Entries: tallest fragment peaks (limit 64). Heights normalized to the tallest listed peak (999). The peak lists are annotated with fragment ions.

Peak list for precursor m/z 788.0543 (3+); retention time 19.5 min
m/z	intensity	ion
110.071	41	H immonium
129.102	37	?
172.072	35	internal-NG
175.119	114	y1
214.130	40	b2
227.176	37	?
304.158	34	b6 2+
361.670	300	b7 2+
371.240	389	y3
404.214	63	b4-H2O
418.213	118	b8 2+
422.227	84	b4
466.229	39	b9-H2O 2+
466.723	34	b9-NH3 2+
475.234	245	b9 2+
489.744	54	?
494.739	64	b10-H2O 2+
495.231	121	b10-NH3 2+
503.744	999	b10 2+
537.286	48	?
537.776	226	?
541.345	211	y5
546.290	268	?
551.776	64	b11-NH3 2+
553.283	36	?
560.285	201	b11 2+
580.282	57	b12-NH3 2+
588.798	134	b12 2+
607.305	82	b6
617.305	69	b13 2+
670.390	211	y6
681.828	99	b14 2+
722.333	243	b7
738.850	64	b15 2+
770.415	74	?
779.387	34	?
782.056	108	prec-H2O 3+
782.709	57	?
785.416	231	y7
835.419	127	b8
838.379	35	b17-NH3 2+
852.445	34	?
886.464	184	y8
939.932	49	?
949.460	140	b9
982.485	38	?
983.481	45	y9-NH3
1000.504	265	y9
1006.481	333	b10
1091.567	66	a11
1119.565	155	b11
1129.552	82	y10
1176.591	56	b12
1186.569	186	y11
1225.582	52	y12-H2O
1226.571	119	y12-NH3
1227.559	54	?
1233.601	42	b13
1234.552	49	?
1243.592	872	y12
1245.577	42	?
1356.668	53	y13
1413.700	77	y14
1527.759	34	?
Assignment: GRHAGQDLNGIGGENTDEGLPVR
Chance of being right: 0.99
Elemental formula: C96H156N34O36
Calculated mass: 2361.1421 Da
Precursor error: -0.5 ppm
Explained intensity: 86%
Cleavages seen: 17 of 22
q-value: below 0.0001
Neutral mass: 2361.141 Da
Order not shown by the fragments: G1-R2, H3-A4, G5-Q6, G19-L20, P21-V22

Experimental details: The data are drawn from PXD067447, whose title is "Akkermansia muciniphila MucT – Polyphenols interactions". This one is from Akkermansia muciniphila ATCC BAA-835. Experimental condition: strain: MucT (ATCC BAA-835); material: cells; medium: basal medium; treatment: vehicle control; time: 21 h. Digestion of the proteins employed trypsin. How were the spectra acquired? On Orbitrap Exploris 480, using HCD.